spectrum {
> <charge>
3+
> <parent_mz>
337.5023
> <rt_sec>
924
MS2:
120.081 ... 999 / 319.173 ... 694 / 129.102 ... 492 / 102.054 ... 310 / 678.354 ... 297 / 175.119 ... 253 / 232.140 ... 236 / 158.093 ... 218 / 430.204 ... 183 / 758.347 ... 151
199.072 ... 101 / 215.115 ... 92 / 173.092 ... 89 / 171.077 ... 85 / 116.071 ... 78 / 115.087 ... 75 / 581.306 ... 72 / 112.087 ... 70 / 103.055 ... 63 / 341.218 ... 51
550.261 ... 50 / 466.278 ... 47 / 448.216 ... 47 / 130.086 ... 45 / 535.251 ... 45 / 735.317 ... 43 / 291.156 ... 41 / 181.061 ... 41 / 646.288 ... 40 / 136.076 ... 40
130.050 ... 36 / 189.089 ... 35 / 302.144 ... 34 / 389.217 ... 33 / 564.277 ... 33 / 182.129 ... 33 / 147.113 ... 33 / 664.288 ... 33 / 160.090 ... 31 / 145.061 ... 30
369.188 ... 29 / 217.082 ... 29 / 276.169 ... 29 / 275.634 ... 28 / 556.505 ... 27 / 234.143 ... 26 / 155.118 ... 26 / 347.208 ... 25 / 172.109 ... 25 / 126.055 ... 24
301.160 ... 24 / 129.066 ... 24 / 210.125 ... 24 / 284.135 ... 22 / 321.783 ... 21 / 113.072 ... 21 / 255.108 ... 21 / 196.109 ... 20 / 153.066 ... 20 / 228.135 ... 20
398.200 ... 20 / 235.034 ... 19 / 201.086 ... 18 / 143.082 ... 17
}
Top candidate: FKAESESGR
Confidence: confident, 98%
PTMs: none | Calculated monoisotopic mass: 1009.4829 Da | Cleavages seen: 7 of 8 | Observed mass: 1009.485 Da
Interpreted peaks:
102.054 imm(E)
112.087 imm(R-17)
120.081 imm(F)
145.061 int SG
158.093 y1-17
160.090 y3^2
173.092 int AE-28
175.119 y1
189.089 int ES-28
199.072 int ES-18
201.086 int AE
215.115 y2-17
217.082 int ES
232.140 y2
276.169 b2
301.160 y3-18
302.144 y3-17
319.173 y3
347.208 b3
430.204 y4-18
448.216 y4
535.251 y5
646.288 y6-18
664.288 y6
735.317 y7

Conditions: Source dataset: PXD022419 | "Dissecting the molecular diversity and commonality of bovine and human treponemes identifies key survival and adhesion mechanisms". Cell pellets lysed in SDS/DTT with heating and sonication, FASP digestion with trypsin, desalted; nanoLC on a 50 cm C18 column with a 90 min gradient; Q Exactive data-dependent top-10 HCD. The sample: material: cell pellet. Cleavage enzyme: trypsin. What were the spectra measured on? Q Exactive.